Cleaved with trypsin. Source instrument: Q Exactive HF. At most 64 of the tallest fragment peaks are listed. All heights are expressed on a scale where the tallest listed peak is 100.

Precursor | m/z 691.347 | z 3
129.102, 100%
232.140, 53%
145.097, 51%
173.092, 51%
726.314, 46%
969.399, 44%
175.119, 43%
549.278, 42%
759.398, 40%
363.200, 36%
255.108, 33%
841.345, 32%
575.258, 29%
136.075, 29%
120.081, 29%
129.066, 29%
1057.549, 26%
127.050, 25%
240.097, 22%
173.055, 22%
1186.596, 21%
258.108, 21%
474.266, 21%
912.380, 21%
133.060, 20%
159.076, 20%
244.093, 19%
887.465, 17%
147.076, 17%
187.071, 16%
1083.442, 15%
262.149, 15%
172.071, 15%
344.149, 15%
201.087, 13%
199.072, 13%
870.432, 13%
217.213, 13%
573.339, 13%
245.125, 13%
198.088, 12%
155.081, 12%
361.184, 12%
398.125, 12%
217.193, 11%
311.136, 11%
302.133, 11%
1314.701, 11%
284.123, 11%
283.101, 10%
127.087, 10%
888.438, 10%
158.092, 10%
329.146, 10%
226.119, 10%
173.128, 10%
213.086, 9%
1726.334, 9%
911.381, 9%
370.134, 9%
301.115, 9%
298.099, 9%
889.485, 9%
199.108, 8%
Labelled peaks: y1 at 175.119; y2 at 232.140; y3 at 361.184; y4 at 474.266; y5 at 573.339; y7 at 759.398; y8 at 887.465; y10 at 1057.549; y11 at 1186.596; y12 at 1314.701; b2 at 173.092; b3 at 302.133; y1-NH3 at 158.092; y8-NH3 at 870.432; b2-H2O at 155.081; b3-H2O at 284.123; a2 at 145.097; internal-ADA at 258.108; internal-AEQ-H2O at 311.136; internal-AEQ at 329.146
Suggested sequence: TAEQADAAKEGLQGEVIEGR - 0.99
Mods: none
Calculated monoisotopic mass: 2071.0182 Da
Explained intensity: 34%
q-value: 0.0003
Measured neutral mass: 2071.019 Da
Peptide ends: one end was not made by the enzyme
Order taken from the database: T1-A2, Q4-A8, G11-L12, G14-E15